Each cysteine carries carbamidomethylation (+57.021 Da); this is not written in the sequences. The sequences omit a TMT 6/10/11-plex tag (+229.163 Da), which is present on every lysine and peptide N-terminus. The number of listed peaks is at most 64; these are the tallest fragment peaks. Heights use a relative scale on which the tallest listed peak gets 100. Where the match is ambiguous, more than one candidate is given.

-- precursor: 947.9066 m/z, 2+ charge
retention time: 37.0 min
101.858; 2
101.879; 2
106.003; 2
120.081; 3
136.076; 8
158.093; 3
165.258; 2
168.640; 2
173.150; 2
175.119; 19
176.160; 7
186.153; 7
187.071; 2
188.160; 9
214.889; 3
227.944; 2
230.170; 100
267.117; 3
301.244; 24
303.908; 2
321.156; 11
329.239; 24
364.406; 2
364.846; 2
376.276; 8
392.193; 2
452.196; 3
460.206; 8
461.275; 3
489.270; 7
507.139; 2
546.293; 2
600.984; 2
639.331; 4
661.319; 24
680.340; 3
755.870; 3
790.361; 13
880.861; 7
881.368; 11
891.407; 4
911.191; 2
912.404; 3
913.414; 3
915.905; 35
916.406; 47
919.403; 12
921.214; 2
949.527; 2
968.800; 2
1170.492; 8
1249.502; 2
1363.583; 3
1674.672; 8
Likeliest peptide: VCGDEECSM(ox)LMYR
P(correct): 95%
Other candidates: -
Theoretical neutral mass: 1893.7932 Da | Matched intensity: 74% | From protein: Transport and Golgi organization protein 1 homolog (Mia3, Q8BI84) | Residues whose order the peaks leave open: C7-Y12
Annotation:
101.858; 2 unassigned
101.879; 2 unassigned
106.003; 2 unassigned
120.081; 3 unassigned
136.076; 8 imm(Y)
158.093; 3 y1-NH3
165.258; 2 unassigned
168.640; 2 unassigned
173.150; 2 unassigned
175.119; 19 y1
176.160; 7 unassigned
186.153; 7 unassigned
187.071; 2 unassigned
188.160; 9 unassigned
214.889; 3 unassigned
227.944; 2 unassigned
230.170; 100 whole tag
267.117; 3 unassigned
301.244; 24 a1
303.908; 2 unassigned
321.156; 11 y2-NH3
329.239; 24 b1
364.406; 2 unassigned
364.846; 2 unassigned
376.276; 8 unassigned
392.193; 2 unassigned
452.196; 3 y3-NH3
460.206; 8 unassigned
461.275; 3 a2
489.270; 7 b2
507.139; 2 unassigned
546.293; 2 b3
600.984; 2 unassigned
639.331; 4 unassigned
661.319; 24 b4
680.340; 3 unassigned
755.870; 3 unassigned
790.361; 13 b5
880.861; 7 unassigned
881.368; 11 unassigned
891.407; 4 a6
911.191; 2 unassigned
912.404; 3 y7-CH4SO
913.414; 3 y7-CH4SO 13C
915.905; 35 parent-CH4SO^2
916.406; 47 parent-CH4SO^2 13C
919.403; 12 b6
921.214; 2 unassigned
949.527; 2 unassigned
968.800; 2 unassigned
1170.492; 8 y9-CH4SO
1249.502; 2 b9-CH4SO
1363.583; 3 unassigned
1674.672; 8 unassigned

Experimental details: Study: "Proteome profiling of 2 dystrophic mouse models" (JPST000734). This one is from Mus musculus. Conditions of this sample: strain: C57BL/6 background; material: tibialis anterior muscle; health: mixed: healthy and Duchenne muscular dystrophy models; multiplexed genotypes: wild type, mdx, mdx52 (3 mice each); fraction: IEF fraction 24. Enzyme used for proteolysis: trypsin. Recorded with HCD fragmentation (instrument: Q Exactive).